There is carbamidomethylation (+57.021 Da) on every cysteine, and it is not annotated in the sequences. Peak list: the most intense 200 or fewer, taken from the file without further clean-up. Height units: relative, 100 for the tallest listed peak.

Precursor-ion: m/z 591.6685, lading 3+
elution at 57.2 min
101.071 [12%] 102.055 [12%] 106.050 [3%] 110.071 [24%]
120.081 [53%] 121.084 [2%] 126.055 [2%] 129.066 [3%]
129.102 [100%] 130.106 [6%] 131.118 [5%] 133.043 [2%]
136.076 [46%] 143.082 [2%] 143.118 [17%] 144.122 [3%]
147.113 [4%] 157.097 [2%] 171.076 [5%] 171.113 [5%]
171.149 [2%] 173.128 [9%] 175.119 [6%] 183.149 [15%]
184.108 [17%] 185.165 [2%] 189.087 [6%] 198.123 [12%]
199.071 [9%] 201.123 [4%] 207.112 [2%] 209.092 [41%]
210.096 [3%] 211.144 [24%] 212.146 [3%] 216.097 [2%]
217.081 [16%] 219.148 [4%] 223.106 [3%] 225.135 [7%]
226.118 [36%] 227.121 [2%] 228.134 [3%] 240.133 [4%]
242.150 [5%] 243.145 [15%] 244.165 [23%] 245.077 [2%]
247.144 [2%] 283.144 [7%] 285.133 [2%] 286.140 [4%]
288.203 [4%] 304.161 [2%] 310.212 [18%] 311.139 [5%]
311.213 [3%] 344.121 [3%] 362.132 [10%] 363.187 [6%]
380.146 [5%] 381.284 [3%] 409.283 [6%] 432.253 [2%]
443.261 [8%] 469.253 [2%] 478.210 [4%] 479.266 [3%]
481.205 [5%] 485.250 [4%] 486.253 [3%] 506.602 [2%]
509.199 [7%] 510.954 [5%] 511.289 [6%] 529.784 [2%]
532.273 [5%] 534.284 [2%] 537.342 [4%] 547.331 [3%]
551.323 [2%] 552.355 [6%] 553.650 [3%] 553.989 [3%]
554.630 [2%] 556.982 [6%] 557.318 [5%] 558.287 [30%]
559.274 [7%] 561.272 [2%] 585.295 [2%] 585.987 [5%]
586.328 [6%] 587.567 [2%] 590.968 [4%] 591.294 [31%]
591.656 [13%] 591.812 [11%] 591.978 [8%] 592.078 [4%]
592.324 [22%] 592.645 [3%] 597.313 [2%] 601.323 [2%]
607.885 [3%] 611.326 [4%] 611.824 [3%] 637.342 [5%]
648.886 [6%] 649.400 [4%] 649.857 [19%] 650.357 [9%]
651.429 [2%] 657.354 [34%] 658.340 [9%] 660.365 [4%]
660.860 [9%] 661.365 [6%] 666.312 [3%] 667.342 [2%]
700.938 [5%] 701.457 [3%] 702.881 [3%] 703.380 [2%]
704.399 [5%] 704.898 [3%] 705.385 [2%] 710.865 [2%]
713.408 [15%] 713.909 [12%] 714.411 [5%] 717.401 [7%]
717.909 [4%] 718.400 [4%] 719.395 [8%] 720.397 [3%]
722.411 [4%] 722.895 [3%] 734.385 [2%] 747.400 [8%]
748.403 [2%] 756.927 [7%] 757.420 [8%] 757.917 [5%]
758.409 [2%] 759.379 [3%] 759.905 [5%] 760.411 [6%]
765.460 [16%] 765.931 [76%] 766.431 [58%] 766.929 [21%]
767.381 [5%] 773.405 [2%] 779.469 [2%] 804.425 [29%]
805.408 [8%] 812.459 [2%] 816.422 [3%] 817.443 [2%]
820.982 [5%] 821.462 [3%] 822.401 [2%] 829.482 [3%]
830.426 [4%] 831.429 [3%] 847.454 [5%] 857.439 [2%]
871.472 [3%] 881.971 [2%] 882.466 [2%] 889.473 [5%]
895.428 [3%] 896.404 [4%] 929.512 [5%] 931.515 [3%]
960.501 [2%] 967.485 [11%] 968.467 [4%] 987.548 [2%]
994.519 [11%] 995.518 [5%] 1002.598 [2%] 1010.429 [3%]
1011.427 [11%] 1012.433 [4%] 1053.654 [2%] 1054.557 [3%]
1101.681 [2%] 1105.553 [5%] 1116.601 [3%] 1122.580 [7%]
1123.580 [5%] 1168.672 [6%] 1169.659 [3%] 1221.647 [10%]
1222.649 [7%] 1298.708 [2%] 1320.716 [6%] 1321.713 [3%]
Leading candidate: KVQPVVDFTVKLDER, 90%
Modifications: none
Chemical formula: C80H133N21O24
Matched intensity: 13%
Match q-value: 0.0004
Precursor neutral mass: 1771.984 Da
Stretches of unproven order: K1-P4, D7-V10, L12-D13
Peak identities:
101.071  immonium Q
102.055  immonium E
120.081  immonium F
121.084  immonium F isotope
175.119  y1
211.144  b2-NH3
212.146  b2-NH3 isotope
304.161  y2
532.273  y4
552.355  b5
585.987  p-NH3+++
611.326  y10++
611.824  y10++ isotope
660.365  y5
660.860  y11++
661.365  y11++ isotope
1105.553  y9-NH3
1122.580  y9
1123.580  y9 isotope
1221.647  y10
1222.649  y10 isotope
1320.716  y11
1321.713  y11 isotope
Another precursor seems to contribute: ESYFVDAQPK [z=2] - y1 147.113, b2 217.081, y2 244.165, b3 380.146, y4 443.261, y5 558.287, y6 657.354, y7 804.425, y8 967.485

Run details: Bead-beating lysis in 5% SDS, S-Trap digestion with trypsin, 1 µg peptides on 75 cm PepMap C18 nanoLC, 140 min gradient, Orbitrap Exploris 480 DDA top-15. Sample conditions: material: tempeh; extract: SDS lysate, S-Trap tryptic peptides. The proteins had been digested by trypsin. Instrument: Orbitrap Exploris 480, HCD.